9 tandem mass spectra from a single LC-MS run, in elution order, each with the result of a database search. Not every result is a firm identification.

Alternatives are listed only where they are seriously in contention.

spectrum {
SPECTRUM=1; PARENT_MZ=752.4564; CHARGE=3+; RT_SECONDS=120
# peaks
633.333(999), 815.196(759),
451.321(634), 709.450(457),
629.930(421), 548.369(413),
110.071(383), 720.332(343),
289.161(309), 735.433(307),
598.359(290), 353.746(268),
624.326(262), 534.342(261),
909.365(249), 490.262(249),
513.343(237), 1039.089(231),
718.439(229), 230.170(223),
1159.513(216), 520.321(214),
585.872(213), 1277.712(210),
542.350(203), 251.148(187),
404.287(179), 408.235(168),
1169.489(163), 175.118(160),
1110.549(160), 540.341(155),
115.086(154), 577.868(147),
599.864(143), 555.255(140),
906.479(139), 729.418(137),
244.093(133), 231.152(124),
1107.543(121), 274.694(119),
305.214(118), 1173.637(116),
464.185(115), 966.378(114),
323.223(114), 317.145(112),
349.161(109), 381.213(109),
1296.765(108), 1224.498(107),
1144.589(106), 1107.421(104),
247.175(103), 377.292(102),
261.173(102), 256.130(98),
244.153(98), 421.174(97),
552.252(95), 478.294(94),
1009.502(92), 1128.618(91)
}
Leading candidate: no reliable match

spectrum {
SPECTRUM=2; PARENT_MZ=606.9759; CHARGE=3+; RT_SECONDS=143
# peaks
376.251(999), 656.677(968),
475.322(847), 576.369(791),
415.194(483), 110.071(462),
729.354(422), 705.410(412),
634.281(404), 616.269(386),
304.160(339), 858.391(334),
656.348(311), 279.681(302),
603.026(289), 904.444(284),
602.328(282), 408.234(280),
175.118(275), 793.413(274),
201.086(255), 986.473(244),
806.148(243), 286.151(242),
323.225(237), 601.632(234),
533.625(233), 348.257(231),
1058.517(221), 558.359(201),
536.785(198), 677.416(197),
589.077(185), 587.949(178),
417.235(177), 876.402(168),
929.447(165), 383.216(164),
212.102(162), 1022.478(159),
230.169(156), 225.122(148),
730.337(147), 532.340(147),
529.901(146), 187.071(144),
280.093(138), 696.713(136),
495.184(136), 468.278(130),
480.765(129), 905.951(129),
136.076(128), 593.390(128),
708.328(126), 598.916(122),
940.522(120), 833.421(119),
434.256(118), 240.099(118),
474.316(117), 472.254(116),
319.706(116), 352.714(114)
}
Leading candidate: none found

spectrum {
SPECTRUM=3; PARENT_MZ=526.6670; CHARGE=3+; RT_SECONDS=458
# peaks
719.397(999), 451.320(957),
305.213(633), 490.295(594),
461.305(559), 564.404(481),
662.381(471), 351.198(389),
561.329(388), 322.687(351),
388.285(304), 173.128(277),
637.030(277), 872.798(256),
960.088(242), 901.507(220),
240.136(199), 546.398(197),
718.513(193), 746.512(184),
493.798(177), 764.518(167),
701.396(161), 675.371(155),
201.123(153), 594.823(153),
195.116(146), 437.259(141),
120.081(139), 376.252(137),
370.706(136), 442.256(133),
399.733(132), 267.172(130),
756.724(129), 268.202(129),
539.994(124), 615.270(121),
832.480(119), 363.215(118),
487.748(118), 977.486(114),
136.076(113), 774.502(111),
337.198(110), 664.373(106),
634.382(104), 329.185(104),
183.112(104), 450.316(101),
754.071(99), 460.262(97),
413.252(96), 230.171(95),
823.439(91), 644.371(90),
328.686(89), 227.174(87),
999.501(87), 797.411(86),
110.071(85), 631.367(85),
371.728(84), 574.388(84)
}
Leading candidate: [+304.2071]-ANATGIS[-18.0106]LIK[+304.2071]
Chance of being right: 80%
Alternatives: anything else (confidence 20%)
Fragment ions: internal GIS[-18.0106] 240.136; intact tag 305.213; b1 376.252; y1 451.320; b2 490.295; b3 561.329; y2 564.404; a4 634.382; b4-H2O 644.371; b4 662.381; b5-H2O 701.396; b5 719.397; y4 746.512; b6 832.480; b7 901.507

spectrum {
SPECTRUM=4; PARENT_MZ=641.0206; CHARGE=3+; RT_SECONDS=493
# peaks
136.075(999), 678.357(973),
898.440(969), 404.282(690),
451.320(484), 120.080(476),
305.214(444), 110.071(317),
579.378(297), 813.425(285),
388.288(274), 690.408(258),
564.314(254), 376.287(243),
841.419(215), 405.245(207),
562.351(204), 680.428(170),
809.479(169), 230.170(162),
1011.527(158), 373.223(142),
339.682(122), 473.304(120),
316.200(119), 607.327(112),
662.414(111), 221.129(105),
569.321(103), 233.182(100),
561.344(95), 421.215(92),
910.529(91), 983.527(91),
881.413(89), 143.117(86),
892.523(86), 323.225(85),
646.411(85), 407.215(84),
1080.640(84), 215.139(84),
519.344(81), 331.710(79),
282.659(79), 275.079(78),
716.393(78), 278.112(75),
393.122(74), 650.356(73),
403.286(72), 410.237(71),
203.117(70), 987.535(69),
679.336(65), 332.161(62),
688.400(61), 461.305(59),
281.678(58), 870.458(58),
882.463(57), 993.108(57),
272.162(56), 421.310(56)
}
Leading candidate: [+304.2071]-VC[+57.0215]NYGLTFT[-18.0106]QK[+304.2071]
Chance of being right: 65%
Alternatives: [+304.2071]-VC[+57.0215]NYGLT[-18.0106]FTQK[+304.2071] (confidence 15%); anything else (confidence 20%)
Fragment ions for the leading candidate: imm(F) 120.080; imm(Y) 136.075; internal LT 215.139; internal GLT 272.162; internal C[+57.0215]N 275.079; internal NY 278.112; y2-NH3++ 281.678; intact tag 305.214; y3++ 331.710; internal TFT[-18.0106] 332.161; a1 376.287; b1 404.282; y4++ 405.245; y1 451.320; y2-NH3 562.351; b2 564.314; y2 579.378; a3 650.356; y3 662.414; b3 678.357; y4 809.479; a4 813.425; b4 841.419; b5-NH3 881.413; y5-H2O 892.523; b5 898.440; y5 910.529; a6 983.527; b6 1011.527; y7 1080.640

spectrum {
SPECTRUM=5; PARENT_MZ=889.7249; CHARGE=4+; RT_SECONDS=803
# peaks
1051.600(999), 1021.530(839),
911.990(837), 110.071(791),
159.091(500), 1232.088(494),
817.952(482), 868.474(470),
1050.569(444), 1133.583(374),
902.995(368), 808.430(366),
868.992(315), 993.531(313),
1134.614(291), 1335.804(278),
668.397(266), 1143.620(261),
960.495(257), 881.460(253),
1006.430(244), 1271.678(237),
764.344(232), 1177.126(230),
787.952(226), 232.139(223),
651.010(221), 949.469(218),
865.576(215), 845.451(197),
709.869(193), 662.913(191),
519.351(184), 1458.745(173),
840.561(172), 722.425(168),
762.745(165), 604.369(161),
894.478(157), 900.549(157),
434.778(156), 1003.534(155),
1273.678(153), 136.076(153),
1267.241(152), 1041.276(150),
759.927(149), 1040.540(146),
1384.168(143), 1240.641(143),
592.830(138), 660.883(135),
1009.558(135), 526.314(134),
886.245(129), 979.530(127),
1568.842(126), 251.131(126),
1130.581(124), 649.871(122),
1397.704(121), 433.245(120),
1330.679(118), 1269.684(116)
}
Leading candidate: [+304.2071]-MK[+304.2071]PEIQPSDTSYLWHIPLSYVTEGR
Chance of being right: 90%
Alternatives: none
PTMs: a TMTpro tag on the N-terminus and a TMTpro tag on K2
Species: Homo sapiens
Stretches of unproven order: M1-K2, P3-I5, P7-D9, L13-W14, P17-E23, G24-R25
Fragment ions: imm(H) 110.071; imm(Y) 136.076; imm(W) 159.091; y2 232.139; b2++ 434.778; b5++ 604.369; b6++ 668.397; b9++ 817.952; a2 840.561; b10++ 868.474; b11-H2O++ 902.995; b11++ 911.990; b12++ 993.531; y9-H2O 1003.534; y9 1021.530; y10 1134.614; y11 1271.678; b6 1335.804

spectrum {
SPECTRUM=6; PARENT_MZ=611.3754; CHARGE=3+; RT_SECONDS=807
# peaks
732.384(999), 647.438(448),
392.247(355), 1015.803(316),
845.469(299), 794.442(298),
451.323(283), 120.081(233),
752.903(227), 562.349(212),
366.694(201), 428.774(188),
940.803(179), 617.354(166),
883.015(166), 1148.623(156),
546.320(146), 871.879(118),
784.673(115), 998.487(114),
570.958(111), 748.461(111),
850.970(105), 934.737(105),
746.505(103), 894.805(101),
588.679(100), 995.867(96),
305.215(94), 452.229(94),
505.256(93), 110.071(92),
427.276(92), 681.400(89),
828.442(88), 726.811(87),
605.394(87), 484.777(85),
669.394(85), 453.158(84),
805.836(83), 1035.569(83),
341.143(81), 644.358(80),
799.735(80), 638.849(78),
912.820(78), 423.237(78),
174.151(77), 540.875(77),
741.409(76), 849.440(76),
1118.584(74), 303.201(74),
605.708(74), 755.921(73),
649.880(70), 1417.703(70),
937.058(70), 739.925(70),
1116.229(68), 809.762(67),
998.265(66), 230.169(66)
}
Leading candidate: [+304.2071]-SPGADLLQVLT[-18.0106]K[+304.2071]
Chance of being right: 90%
Alternatives: none
PTMs: a TMTpro tag on the N-terminus, dehydration on T11 and a TMTpro tag on K12
Species: Homo sapiens
Stretches of unproven order: P2-G3, L7-Q8, L10-T11
Fragment ions: intact tag 305.215; internal PGAD 341.143; b1 392.247; y5-H2O++ 428.774; y1 451.323; b3 546.320; precursor-NH3+++ 605.708; b4 617.354; y3 647.438; b5 732.384; y4 746.505; b6 845.469

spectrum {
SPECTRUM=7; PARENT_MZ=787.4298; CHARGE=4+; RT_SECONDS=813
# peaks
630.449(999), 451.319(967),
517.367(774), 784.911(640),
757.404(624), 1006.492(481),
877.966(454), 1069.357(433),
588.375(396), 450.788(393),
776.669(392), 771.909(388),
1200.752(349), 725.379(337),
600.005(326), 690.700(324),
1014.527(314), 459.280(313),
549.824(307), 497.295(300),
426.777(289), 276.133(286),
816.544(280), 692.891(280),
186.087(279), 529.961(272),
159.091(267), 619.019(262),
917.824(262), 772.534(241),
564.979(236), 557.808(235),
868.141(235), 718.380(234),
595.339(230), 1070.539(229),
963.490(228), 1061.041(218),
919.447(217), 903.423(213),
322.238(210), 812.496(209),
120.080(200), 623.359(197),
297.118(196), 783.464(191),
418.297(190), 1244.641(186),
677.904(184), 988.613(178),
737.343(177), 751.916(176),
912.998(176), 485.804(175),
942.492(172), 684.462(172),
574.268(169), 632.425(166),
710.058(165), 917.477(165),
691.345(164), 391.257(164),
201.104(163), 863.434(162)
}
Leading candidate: [+304.2071]-LVLWTAEEQGGVGAFQYYQLHK[+304.2071] isolated at M+1
Chance of being right: 90%
Alternatives: none
PTMs: a TMTpro tag on the N-terminus and a TMTpro tag on K22
Species: Homo sapiens
Stretches of unproven order: W4-A6, E7-L20
Fragment ions: imm(F) 120.080; imm(W) 159.091; internal GAF 276.133; b1 418.297; y1 451.319; b2 517.367; y2 588.375; b3 630.449; y4-NH3 812.496; y13-NH3++ 877.966; b6 988.613; y16-H2O++ 1070.539

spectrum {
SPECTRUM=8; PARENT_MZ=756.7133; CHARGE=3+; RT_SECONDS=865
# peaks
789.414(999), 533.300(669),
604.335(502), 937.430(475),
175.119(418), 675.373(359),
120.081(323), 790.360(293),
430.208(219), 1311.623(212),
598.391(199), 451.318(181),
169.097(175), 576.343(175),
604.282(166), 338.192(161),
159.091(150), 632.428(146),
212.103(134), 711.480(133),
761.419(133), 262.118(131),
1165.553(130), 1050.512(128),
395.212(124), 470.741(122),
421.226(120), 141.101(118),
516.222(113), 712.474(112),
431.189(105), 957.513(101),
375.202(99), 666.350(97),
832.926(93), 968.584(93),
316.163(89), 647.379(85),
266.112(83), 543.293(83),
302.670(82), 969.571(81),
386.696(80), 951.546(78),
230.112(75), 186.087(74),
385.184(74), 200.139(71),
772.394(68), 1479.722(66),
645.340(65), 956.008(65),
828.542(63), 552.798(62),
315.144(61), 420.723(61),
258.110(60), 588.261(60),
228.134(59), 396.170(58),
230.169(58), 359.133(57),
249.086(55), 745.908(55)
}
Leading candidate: [+304.2071]-NNAANPAFNLFWAGWDR
Chance of being right: 99%
Alternatives: none
PTMs: a TMTpro tag on the N-terminus
Species: Achromobacter lyticus
Stretches of unproven order: N1-N2, P6-A7, F8-N9, A13-D16
Fragment ions: imm(F) 120.081; internal PA-CO 141.101; imm(W) 159.091; internal PA 169.097; y1 175.119; internal NA 186.087; internal NL-CO 200.139; internal NP 212.103; internal NL 228.134; internal FN 262.118; internal WAG 315.144; internal PAF 316.163; internal GWD 359.133; internal FNL 375.202; internal NPAF 430.208; y4-NH3 516.222; b2 533.300; internal PAFNL 543.293; a3 576.343; y5 604.282; b3 604.335; a4 647.379; b4 675.373; a5 761.419; b5-NH3 772.394; b5 789.414; y6 790.360; y7 937.430; b7 957.513; y8 1050.512; y10 1311.623; y12 1479.722

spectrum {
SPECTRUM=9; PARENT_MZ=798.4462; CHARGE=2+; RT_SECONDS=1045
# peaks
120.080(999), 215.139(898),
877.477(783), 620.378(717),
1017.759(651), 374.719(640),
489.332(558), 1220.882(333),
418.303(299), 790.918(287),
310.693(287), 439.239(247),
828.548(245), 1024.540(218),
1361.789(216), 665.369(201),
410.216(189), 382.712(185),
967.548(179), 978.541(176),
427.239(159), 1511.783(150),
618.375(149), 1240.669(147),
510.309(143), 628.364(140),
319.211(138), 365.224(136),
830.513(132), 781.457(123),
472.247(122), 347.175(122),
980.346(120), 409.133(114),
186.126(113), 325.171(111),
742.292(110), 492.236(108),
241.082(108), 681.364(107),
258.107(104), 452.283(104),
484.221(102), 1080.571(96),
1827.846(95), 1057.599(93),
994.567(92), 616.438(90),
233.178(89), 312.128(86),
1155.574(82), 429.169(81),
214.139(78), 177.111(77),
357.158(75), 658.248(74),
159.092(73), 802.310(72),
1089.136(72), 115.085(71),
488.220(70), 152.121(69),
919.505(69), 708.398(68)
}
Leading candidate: [+304.2071]-LAMQEFMILPV
Chance of being right: 99%
Alternatives: none
PTMs: a TMTpro tag on the N-terminus
Stretches of unproven order: Q4-E5, P10-V11
Fragment ions: imm(F) 120.080; y2 215.139; b1 418.303; b2 489.332; b3 620.378; b5 877.477; b6 1024.540; b7 1155.574

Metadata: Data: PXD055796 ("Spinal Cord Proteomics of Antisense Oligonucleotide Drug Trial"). Organism(s): Homo sapiens. Sample details: run type: fraction series; material: spinal cord tissue; extract: high-pH reversed-phase peptide fraction; fraction: 23. Proteins were subjected to digestion with trypsin. Instrument and fragmentation method: Orbitrap Astral, HCD.